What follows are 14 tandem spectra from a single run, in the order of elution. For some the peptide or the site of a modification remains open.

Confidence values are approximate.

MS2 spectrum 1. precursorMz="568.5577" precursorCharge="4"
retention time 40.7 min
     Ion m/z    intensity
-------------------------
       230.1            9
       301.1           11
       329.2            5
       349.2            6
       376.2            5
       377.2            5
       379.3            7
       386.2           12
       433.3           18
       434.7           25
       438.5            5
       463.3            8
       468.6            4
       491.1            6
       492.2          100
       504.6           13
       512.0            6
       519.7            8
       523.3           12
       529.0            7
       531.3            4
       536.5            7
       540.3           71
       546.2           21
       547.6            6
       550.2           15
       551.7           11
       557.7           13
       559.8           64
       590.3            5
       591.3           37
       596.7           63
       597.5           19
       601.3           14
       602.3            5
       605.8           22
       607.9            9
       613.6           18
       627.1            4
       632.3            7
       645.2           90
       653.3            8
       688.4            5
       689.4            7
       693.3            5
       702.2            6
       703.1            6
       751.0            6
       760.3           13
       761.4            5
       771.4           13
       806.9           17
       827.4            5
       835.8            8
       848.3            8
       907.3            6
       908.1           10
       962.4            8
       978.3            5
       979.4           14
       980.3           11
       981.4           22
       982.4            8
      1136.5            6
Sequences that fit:
#1 (tmt)-VGPP(ox)GPSGNAGPP(ox)GPP(ox)GPAGK(tmt) - 0.65
#2 anything else - 0.35
Peak assignments: 301.1 is a1 or y4 2+ | 329.2 is b1 | 376.2 is y1 | 386.2 is b2 | 433.3 is y2 | 434.7 is y7 2+ | 463.3 is y8 2+ | 519.7 is y9 2+ | 531.3 is b10-H2O 2+ | 540.3 is b10 2+ | 559.8 is b11-H2O 2+ | 596.7 is y11 2+ | 601.3 is y4 | 602.3 is y4 M+1 | 632.3 is y12 2+ | 653.3 is b5 | 689.4 is y13 2+ | 693.3 is b14-H2O 2+ | 751.0 is b15 2+ | 771.4 is y6 | 835.8 is b17 2+ | 1136.5 is b11

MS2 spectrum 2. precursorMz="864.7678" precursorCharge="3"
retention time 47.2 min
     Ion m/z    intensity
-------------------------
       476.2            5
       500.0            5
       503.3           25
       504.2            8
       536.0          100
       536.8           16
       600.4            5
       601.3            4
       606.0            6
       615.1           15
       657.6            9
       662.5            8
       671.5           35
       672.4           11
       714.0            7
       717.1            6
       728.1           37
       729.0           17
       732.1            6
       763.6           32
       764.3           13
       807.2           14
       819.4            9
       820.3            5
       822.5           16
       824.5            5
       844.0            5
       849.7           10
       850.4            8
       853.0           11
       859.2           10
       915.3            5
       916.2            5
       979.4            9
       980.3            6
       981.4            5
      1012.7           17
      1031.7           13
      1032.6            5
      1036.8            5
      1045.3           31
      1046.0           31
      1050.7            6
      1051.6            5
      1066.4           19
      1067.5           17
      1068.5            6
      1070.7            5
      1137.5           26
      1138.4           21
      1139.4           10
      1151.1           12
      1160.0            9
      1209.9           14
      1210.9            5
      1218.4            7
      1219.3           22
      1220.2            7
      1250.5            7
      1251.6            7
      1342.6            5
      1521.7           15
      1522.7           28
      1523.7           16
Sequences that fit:
#1 (tmt)-MVRPNQDGTLIASC(cam)SNDQTVR isolated at M+1 - 0.80
#2 (tmt)-MVRPNQDGTLIASC(cam)SN(deam)DQTVR - 0.05
#3 anything else - 0.15
Peak assignments (first sequence): 503.3 is y4 | 504.2 is y4 M+1 | 536.0 is b7 2+ | 615.1 is b9 2+ | 671.5 is b10 2+ | 728.1 is b11 2+ | 732.1 is y6 | 763.6 is b12 2+ | 807.2 is b13 2+ | 819.4 is y7 | 820.3 is y7 M+1 | 979.4 is y8 | 980.3 is y8 M+1 | 1045.3 is b17 2+ | 1066.4 is y9 | 1070.7 is b7 | 1137.5 is y10 | 1138.4 is y10 M+1 | 1160.0 is b19 2+ | 1250.5 is y11 | 1521.7 is y14

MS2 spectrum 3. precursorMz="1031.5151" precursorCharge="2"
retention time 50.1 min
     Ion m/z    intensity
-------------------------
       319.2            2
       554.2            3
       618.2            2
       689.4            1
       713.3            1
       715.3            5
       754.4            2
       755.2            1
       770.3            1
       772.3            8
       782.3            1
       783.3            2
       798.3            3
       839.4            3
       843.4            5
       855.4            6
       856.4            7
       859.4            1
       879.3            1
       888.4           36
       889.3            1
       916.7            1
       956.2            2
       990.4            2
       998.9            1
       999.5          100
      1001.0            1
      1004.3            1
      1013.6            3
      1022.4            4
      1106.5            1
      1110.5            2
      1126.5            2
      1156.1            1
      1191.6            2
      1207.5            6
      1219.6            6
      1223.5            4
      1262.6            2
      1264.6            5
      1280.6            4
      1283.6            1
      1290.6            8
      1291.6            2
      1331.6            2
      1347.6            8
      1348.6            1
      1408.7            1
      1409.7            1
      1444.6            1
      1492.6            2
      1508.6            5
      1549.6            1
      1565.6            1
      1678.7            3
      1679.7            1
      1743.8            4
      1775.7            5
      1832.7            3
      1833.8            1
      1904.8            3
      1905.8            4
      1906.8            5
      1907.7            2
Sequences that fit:
#1 (tmt)-GPP(ox)GPMGPP(ox)GLAGPP(ox)GESGR - 0.60
#2 (tmt)-GPP(ox)GPM(ox)GPPGLAGPP(ox)GESGR - 0.05
#3 anything else - 0.35
The peaks do not settle the modification site.
Peak assignments (first sequence): 319.2 is y3 | 554.2 is b4 | 618.2 is y6 | 715.3 is y7 | 772.3 is y8 | 782.3 is b6 | 839.4 is b7 | 843.4 is y9 | 888.4 is y19 2+ | 1013.6 is y11 | 1022.4 is prec-H2O 2+ | 1219.6 is b11 | 1223.5 is y13 | 1280.6 is y14 | 1290.6 is b12 | 1291.6 is b12 M+1 | 1347.6 is b13 | 1348.6 is b13 M+1 | 1444.6 is b14 | 1508.6 is y16 | 1678.7 is y18 | 1679.7 is y18 M+1 | 1743.8 is b17 | 1775.7 is y19

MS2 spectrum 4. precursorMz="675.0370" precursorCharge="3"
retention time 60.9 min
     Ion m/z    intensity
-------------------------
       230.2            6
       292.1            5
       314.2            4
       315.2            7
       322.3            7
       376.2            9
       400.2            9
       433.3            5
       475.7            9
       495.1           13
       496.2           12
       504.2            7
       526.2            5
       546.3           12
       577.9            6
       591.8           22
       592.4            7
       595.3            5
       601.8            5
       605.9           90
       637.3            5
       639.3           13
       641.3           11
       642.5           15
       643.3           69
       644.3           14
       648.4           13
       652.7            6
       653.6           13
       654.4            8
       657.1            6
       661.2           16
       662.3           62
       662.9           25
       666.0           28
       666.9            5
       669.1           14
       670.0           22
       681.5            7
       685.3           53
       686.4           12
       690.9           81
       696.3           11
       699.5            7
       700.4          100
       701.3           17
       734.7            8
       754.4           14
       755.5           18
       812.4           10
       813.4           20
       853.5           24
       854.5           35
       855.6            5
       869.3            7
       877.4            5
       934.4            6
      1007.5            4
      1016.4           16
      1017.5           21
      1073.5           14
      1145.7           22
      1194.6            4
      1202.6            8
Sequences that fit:
#1 (tmt)-GIP(ox)GDP(ox)AFGHLGPP(ox)GK(tmt) - 0.70
#2 anything else - 0.30
Peak assignments: 322.3 is y4 2+ | 376.2 is y1 | 400.2 is b2 | 433.3 is y2 | 475.7 is y7 2+ | 546.3 is y3 | 577.9 is y9 2+ | 605.9 is b10 2+ | 643.3 is y4 | 644.3 is y4 M+1 | 662.3 is b11 2+ | 669.1 is prec-H2O 3+ | 670.0 is y11 2+ | 685.3 is b5 | 686.4 is b5 M+1 | 690.9 is b12 2+ | 700.4 is y5 | 701.3 is y5 M+1 | 812.4 is y14 2+ | 813.4 is y6 | 1007.5 is y8 | 1016.4 is b8 | 1073.5 is b9

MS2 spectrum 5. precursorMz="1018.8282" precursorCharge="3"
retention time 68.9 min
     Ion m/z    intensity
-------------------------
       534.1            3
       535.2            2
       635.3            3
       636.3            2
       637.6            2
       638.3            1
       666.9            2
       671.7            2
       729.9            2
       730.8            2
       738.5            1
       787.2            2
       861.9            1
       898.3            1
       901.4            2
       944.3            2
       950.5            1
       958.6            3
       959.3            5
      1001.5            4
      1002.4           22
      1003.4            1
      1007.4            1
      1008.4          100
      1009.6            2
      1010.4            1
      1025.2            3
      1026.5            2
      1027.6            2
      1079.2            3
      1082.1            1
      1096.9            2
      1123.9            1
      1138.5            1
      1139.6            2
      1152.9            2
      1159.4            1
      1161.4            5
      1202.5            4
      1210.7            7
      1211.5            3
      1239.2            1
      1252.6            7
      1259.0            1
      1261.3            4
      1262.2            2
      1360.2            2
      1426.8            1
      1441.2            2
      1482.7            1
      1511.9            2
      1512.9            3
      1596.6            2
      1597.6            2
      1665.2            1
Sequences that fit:
#1 (tmt)-QATAHC(cam)PNSYVNNN(deam)DIYQVTPVYR - 0.25
#2 (tmt)-QATAHC(cam)PNSYVNN(deam)NDIYQVTPVYR - 0.20
#3 (tmt)-QATAHC(cam)PNSYVNNNDIYQ(deam)VTPVYR - 0.15
#4 (tmt)-QATAHC(cam)PNSYVN(deam)NNDIYQVTPVYR - 0.10
#5 anything else - 0.30
The peaks do not settle the modification site.
Peak assignments (first sequence): 534.1 is y4 | 635.3 is y5 | 959.3 is b15 2+ | 1008.4 is y8-NH3 | 1009.6 is y8-NH3 M+1 | 1025.2 is y8 | 1079.2 is y18 2+ | 1161.4 is b18 2+ | 1210.7 is b19 2+ | 1261.3 is b20 2+

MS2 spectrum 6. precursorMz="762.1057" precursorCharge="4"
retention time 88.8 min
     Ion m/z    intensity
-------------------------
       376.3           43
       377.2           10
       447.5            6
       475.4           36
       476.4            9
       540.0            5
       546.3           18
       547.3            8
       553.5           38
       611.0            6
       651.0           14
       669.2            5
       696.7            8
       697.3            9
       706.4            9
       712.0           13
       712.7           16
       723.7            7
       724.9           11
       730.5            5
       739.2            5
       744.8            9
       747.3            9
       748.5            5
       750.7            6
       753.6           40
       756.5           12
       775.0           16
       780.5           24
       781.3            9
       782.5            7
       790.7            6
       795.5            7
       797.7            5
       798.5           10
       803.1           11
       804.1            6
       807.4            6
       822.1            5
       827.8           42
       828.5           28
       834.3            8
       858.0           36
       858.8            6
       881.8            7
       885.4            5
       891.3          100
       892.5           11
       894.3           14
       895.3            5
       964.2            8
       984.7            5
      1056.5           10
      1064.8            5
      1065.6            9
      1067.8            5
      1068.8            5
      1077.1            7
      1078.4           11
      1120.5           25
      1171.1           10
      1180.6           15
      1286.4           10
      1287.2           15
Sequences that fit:
#1 HQGPC(cam)DQAPSPC(cam)LGVQC(cam)AFGATC(cam)AVK(tmt) - 0.90
Peak assignments: 376.3 is y1 | 377.2 is y1 M+1 | 475.4 is y2 | 476.4 is y2 M+1 | 546.3 is y3 | 547.3 is y3 M+1 | 706.4 is y4 | 724.9 is b13 2+ | 753.6 is b14 2+ | 803.1 is b15 2+ | 807.4 is y5 | 858.0 is b16-H2O 2+ | 894.3 is b8 | 895.3 is b8 M+1 | 984.7 is y16 2+ | 1065.6 is y8-NH3 | 1078.4 is b10 | 1286.4 is b24 2+

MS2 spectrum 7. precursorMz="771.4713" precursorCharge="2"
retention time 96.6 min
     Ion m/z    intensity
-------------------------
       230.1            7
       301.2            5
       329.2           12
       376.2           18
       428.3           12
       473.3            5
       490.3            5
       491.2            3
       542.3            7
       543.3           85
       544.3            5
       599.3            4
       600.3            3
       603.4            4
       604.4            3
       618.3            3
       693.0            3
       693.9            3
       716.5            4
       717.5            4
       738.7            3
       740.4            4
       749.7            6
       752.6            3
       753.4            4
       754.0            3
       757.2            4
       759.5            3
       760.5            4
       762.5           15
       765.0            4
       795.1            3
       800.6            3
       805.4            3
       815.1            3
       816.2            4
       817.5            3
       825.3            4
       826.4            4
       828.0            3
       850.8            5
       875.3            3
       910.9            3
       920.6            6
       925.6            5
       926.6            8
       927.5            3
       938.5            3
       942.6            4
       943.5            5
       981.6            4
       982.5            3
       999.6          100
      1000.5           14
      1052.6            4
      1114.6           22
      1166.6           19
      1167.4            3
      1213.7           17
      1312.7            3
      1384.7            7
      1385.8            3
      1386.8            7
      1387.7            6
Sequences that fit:
#1 (tmt)-VVN(deam)GPEILNK(tmt) - 0.95
Peak assignments: 301.2 is a1 | 329.2 is b1 | 376.2 is y1 | 428.3 is b2 | 473.3 is y2-NH3 | 490.3 is y2 | 543.3 is b3 | 544.3 is b3 M+1 | 600.3 is b4 | 603.4 is y3 | 716.5 is y4 | 762.5 is prec-H2O 2+ | 826.4 is b6 | 925.6 is y6-NH3 | 942.6 is y6 | 981.6 is y7-H2O | 999.6 is y7 | 1000.5 is y7 M+1 | 1052.6 is b8 | 1114.6 is y8 | 1166.6 is b9 | 1167.4 is b9 M+1 | 1213.7 is y9

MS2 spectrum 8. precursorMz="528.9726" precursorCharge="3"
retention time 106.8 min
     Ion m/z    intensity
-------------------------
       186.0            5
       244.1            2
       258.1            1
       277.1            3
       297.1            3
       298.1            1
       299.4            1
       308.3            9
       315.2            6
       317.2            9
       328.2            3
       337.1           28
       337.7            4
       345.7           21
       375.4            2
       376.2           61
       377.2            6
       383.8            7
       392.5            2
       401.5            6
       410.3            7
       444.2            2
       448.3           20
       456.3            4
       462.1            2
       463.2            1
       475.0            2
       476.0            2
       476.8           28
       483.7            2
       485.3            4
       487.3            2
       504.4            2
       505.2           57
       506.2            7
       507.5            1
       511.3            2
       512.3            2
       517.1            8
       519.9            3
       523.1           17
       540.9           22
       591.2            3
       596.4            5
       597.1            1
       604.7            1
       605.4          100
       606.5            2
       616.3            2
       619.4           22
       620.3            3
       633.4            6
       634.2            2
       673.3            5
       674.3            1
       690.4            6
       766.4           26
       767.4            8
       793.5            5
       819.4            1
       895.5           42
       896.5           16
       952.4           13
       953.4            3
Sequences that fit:
#1 (tmt)-LLYFEGQEK(tmt) - 0.99
Peak assignments: 315.2 is a1 | 317.2 is y3 2+ | 337.1 is y4-NH3 2+ or y4-H2O 2+ | 345.7 is y4 2+ | 376.2 is y1 | 377.2 is y1 M+1 | 383.8 is b4 2+ | 410.3 is y5 2+ | 448.3 is b5 2+ | 456.3 is b2 | 476.8 is b6 2+ | 483.7 is y6 2+ | 487.3 is y2-H2O | 505.2 is y2 | 506.2 is y2 M+1 | 523.1 is prec-H2O 3+ | 540.9 is b7 2+ | 596.4 is b8-H2O 2+ | 605.4 is b8 2+ | 619.4 is b3 | 620.3 is b3 M+1 | 633.4 is y3 | 634.2 is y3 M+1 | 673.3 is y4-NH3 | 674.3 is y4-NH3 M+1 | 690.4 is y4 | 766.4 is b4 | 767.4 is b4 M+1 | 819.4 is y5 | 895.5 is b5 | 896.5 is b5 M+1 | 952.4 is b6 | 953.4 is b6 M+1

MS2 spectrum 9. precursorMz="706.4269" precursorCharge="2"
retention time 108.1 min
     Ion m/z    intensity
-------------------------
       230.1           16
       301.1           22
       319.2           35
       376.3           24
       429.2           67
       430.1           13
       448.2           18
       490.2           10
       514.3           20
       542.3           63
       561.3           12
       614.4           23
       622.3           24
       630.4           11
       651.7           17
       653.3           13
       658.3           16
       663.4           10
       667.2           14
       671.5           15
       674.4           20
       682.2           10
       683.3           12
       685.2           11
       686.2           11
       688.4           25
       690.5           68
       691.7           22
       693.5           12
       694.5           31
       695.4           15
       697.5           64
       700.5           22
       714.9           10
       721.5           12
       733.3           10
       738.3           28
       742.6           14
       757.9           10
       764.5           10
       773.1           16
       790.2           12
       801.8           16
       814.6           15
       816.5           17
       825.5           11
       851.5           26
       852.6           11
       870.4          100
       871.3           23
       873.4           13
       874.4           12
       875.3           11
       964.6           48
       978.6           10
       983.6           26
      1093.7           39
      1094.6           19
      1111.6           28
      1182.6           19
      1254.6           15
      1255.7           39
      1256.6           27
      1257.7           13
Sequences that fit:
#1 (tmt)-AQLPVLLQ(deam)SGR - 0.99
Peak assignments: 301.1 is b1 | 319.2 is y3 | 429.2 is b2 | 430.1 is b2 M+1 | 448.2 is y4 | 514.3 is a3 | 542.3 is b3 | 561.3 is y5 | 622.3 is b4-NH3 | 674.4 is y6 | 697.5 is prec-H2O 2+ | 738.3 is b5 | 851.5 is b6 | 852.6 is b6 M+1 | 870.4 is y8 | 871.3 is y8 M+1 | 964.6 is b7 | 983.6 is y9 | 1093.7 is b8 | 1111.6 is y10

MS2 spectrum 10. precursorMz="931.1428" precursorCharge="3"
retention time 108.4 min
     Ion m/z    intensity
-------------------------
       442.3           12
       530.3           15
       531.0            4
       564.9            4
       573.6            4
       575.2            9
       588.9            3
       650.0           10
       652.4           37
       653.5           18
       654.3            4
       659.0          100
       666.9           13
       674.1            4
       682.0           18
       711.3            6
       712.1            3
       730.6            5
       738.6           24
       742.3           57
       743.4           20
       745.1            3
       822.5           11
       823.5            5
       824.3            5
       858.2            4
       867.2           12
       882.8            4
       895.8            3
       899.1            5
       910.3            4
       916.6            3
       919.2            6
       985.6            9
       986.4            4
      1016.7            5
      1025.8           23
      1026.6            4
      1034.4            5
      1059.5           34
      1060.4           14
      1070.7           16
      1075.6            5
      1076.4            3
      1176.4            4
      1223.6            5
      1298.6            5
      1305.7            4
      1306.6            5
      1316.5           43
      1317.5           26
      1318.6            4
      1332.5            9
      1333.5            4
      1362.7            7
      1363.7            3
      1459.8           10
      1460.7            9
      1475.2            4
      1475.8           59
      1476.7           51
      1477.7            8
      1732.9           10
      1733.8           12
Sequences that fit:
#1 (tmt)-IVPLP(ox)GP(ox)P(ox)GAEGLP(ox)GSP(ox)GFP(ox)GPQGDR - 0.35
#2 anything else - 0.65
Peak assignments: 442.3 is b2 | 530.3 is y10 2+ | 650.0 is y13-H2O 2+ | 652.4 is b4 | 653.5 is b4 M+1 | 659.0 is y13 2+ | 682.0 is b12 2+ | 738.6 is b13 2+ | 742.3 is y7 | 743.4 is y7 M+1 | 822.5 is b6 | 867.2 is b16 2+ | 985.6 is y20 2+ | 1016.7 is b19-H2O 2+ | 1025.8 is b19 2+ | 1059.5 is y10 | 1060.4 is y10 M+1 | 1070.7 is y22 2+ | 1298.6 is y13-H2O | 1305.7 is b11 | 1316.5 is y13 | 1317.5 is y13 M+1 | 1362.7 is b12 | 1363.7 is b12 M+1 | 1475.8 is b13 | 1476.7 is b13 M+1 | 1732.9 is b16 | 1733.8 is b16 M+1

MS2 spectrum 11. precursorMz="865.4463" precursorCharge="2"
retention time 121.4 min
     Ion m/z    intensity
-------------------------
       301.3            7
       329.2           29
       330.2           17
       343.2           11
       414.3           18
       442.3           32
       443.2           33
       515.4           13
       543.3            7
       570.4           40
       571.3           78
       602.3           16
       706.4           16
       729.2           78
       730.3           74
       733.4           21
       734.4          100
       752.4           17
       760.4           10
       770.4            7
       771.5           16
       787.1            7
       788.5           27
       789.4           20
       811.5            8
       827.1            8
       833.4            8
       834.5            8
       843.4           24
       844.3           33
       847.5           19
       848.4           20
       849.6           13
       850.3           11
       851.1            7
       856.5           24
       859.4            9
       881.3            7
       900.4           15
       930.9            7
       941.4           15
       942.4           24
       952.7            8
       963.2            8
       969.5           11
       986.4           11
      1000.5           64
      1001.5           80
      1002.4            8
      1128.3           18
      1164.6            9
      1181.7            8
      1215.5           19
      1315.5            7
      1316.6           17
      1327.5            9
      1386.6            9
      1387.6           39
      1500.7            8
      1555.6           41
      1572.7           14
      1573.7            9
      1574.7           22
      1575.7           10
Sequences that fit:
#1 (tmt)-LATSWPDYYIDR isolated at M+1 - 0.99
Peak assignments: 343.2 is b1 | 414.3 is b2 | 515.4 is b3 | 602.3 is b4 | 729.2 is y5 | 760.4 is a5 | 770.4 is b5-H2O | 788.5 is b5 | 844.3 is y6 | 941.4 is y7 | 1000.5 is b7 | 1315.5 is y10 | 1386.6 is y11

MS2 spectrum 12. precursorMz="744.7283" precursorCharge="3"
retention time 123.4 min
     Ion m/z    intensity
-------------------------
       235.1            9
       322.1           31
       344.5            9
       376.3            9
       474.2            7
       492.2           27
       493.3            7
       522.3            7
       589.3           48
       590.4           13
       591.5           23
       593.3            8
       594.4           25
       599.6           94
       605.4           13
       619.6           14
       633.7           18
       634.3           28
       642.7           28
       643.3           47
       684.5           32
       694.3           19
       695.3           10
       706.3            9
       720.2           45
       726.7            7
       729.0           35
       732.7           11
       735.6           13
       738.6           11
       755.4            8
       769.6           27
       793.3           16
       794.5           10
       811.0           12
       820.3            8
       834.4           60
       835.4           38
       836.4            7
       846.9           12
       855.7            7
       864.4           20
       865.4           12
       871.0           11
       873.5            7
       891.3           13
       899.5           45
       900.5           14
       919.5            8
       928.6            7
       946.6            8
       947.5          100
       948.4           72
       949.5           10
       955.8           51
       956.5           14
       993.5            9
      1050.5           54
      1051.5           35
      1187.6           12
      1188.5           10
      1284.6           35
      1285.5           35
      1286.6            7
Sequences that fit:
#1 (tmt)-FDLTQIPHGEAVTAAEFR isolated at M+1 - 0.99
Peak assignments: 322.1 is y2 | 492.2 is b2 | 493.3 is b2 M+1 | 522.3 is y4 | 591.5 is b8 2+ | 593.3 is y5 | 594.4 is y11 2+ | 605.4 is b3 | 642.7 is y12 2+ | 684.5 is b10 2+ | 694.3 is y6 | 695.3 is y6 M+1 | 706.3 is b4 | 720.2 is b11 2+ | 738.6 is prec-H2O 3+ | 769.6 is b12 2+ | 793.3 is y7 | 794.5 is y7 M+1 | 811.0 is b13-H2O 2+ | 820.3 is b13 2+ | 834.4 is b5 | 835.4 is b5 M+1 | 846.9 is b14-NH3 2+ or b14-H2O 2+ | 855.7 is b14 2+ | 864.4 is y8 | 865.4 is y8 M+1 | 891.3 is b15 2+ | 946.6 is b16-H2O 2+ | 947.5 is b6 | 948.4 is b6 M+1 | 955.8 is b16 2+ | 993.5 is y9 | 1050.5 is y10 | 1051.5 is y10 M+1 | 1187.6 is y11 | 1188.5 is y11 M+1 | 1284.6 is y12 | 1285.5 is y12 M+1

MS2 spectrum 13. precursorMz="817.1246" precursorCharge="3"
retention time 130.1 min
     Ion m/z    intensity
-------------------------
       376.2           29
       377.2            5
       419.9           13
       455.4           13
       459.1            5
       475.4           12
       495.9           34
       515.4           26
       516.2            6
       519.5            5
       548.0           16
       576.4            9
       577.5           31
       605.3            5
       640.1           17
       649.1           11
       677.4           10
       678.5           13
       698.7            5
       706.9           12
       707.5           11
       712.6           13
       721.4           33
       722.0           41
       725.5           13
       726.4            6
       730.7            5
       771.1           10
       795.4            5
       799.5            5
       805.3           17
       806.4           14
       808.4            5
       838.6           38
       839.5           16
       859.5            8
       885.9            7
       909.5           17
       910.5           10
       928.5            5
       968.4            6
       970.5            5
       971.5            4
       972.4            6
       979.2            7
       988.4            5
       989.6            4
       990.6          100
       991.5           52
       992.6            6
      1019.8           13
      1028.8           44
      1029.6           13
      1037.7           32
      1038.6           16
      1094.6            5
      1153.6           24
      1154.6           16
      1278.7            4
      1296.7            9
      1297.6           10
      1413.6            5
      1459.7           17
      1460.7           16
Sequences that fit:
#1 (tmt)-VSVPLIAQGN(deam)SYPSETTVK(tmt) - 0.85
#2 (tmt)-VSVPLIAQ(deam)GNSYPSETTVK(tmt) - 0.15
The peaks do not settle the modification site.
Peak assignments (first sequence): 376.2 is y1 | 377.2 is y1 M+1 | 419.9 is b6 2+ | 455.4 is b7 2+ | 475.4 is y2 | 495.9 is y7 2+ | 515.4 is b3 | 516.2 is b3 M+1 | 548.0 is b9 2+ | 576.4 is y3 | 577.5 is y8 2+ | 605.3 is b10 2+ | 649.1 is b11 2+ | 677.4 is y4 | 678.5 is y10 2+ | 706.9 is y11 2+ | 707.5 is b5-H2O | 721.4 is b12-H2O 2+ | 725.5 is b5 | 726.4 is b5 M+1 | 730.7 is b12 2+ | 771.1 is y12 2+ | 838.6 is b6 | 839.5 is b6 M+1 | 909.5 is b7 | 910.5 is b7 M+1 | 928.5 is b16-H2O 2+ | 972.4 is y7-H2O | 979.2 is b17-H2O 2+ | 990.6 is y7 | 991.5 is y7 M+1 | 1028.8 is b18-H2O 2+ | 1037.7 is b8 or b18 2+ | 1094.6 is b9 | 1153.6 is y8 | 1154.6 is y8 M+1 | 1278.7 is b11-H2O | 1296.7 is b11 | 1459.7 is b12 | 1460.7 is b12 M+1

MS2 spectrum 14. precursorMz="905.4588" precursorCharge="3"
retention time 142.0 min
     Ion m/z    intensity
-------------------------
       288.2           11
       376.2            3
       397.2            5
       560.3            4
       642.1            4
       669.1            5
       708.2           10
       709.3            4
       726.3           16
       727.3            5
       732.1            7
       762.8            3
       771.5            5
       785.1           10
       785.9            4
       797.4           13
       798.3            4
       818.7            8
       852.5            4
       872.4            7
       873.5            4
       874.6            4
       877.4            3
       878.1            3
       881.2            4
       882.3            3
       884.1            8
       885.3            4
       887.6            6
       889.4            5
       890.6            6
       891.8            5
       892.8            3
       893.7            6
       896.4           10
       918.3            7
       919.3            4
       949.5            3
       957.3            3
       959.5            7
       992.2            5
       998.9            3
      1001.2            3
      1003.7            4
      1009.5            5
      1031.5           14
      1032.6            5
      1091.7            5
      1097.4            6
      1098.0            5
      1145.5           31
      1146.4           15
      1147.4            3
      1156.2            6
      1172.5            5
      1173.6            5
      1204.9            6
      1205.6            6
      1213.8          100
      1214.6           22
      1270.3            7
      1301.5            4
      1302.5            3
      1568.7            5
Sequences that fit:
#1 (tmt)-GC(cam)TC(cam)PILNPGLEYLVAGHEDIR isolated at M+1 - 0.80
#2 (tmt)-GC(cam)TC(cam)PILN(deam)PGLEYLVAGHEDIR - 0.15
The 1 Da shift has two readings: isotope or deamidation.
Peak assignments (first sequence): 288.2 is y2 | 708.2 is b4 or y6-H2O | 726.3 is y6 | 771.5 is b12 2+ | 785.1 is y14 2+ | 797.4 is y7 | 798.3 is y7 M+1 | 896.4 is y8 | 918.3 is b6 | 919.3 is b6 M+1 | 1009.5 is y9 | 1031.5 is b7 | 1032.6 is b7 M+1 | 1091.7 is b18 2+ | 1145.5 is b8 | 1146.4 is b8 M+1 | 1156.2 is b19 2+ | 1172.5 is y10 | 1213.8 is b20 2+ | 1270.3 is b21 2+ | 1301.5 is y11 | 1302.5 is y11 M+1 | 1568.7 is y14

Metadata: The sample was obtained from Homo sapiens. The proteins had been digested by trypsin. Acquisition details: instrument Orbitrap Fusion, fragmentation CID. Low-resolution MS/MS; allow 0.5 m/z on fragment masses.